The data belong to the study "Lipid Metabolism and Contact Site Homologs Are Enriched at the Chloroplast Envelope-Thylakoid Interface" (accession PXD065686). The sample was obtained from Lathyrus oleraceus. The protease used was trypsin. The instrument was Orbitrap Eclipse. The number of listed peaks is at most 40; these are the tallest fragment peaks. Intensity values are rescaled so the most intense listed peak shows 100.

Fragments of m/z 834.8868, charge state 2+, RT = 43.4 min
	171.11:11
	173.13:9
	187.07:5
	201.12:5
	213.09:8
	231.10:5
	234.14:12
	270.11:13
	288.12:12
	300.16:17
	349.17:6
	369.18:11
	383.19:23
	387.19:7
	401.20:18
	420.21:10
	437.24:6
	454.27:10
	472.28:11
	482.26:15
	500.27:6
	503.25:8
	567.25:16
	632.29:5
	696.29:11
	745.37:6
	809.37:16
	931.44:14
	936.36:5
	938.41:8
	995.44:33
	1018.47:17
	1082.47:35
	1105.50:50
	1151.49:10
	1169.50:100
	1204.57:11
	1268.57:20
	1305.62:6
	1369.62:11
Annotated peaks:
mz,ion
234.14,y_2 +SK
349.17,y_3 +D
420.21,y_4 +A
567.25,y_5 +M[+15.9949]
696.29,y_6 +E
809.37,y_7 +L
938.41,y_8 +E
995.44,y_9 +G
1082.47,y_10 +S
1169.50,y_11 +S
1268.57,y_12 +V
1369.62,y_13 +T
171.11,b_2 +LG
300.16,b_3 +Q[+0.9840]
401.20,b_4 +T
500.27,b_5 +V
503.25,y_5-CH4SO
632.29,y_6-CH4SO
745.37,y_7-CH4SO
931.44,y_9-CH4SO
1018.47,y_10-CH4SO
1105.50,y_11-CH4SO
1151.49,y_11-H2O
1204.57,y_12-CH4SO
1305.62,y_13-CH4SO
383.19,b_4-H2O
482.26,b_5-H2O
472.28,a_5
173.13,internal-TV-CO
187.07,internal-GQ[+0.9840]
201.12,internal-TV
213.09,internal-Q[+0.9840]T-H2O
231.10,internal-Q[+0.9840]T
270.11,internal-GQ[+0.9840]T-H2O
288.12,internal-GQ[+0.9840]T
387.19,internal-GQ[+0.9840]TV
Top hit: LGQ[+0.9840]TVSSGELEM[+15.9949]ADSK (0.98)
PTMs: deamidation on Q3 and oxidation on M12 | Elemental formula: C67H113N17O30S | Mass error: +1.8 ppm | Explained intensity: 95% | Bond coverage: 13 of 15 | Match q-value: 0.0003 | Precursor neutral mass: 1667.759 Da | Residues the ladder does not order: L1-G2, S15-K16